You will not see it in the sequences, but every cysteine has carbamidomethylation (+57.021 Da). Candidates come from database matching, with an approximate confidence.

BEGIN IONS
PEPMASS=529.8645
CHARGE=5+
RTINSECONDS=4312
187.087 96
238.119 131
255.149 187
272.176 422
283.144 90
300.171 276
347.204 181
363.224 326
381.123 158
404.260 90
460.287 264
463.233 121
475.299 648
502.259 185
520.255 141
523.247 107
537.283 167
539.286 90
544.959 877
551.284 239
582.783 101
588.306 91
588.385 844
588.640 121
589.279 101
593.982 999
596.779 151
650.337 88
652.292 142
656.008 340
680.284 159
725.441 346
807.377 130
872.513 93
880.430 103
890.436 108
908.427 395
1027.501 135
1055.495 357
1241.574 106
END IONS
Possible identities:
1. WLYGCWFYRPNETFHLATRK [0.99]
Modifications: only the fixed ones; Explained intensity: 63%; Bonds covered: 11 of 19; From protein: Protein polybromo-1 (PBRM1, Q86U86)
Assignments:
| m/z | ion |
|---|---|
| 404.260 | y3+ |
| 475.299 | y4+ |
| 588.385 | y5+ |
| 725.441 | y6+ |
| 363.224 | y6++ |
| 872.513 | y7+ |
| 544.959 | y13+++ |
| 593.982 | y14+++ |
| 656.008 | y15+++ |
| 300.171 | b2+ |
| 463.233 | b3+ |
| 520.255 | b4+ |
| 680.284 | b5+ |
| 1241.574 | b19-NH3++ |
| 272.176 | a2+ |
| 652.292 | a5+ |
| 381.123 | YGC internal |

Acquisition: The analysed material came from Homo sapiens. Proteolysis: trypsin. Method used for fragmentation: HCD.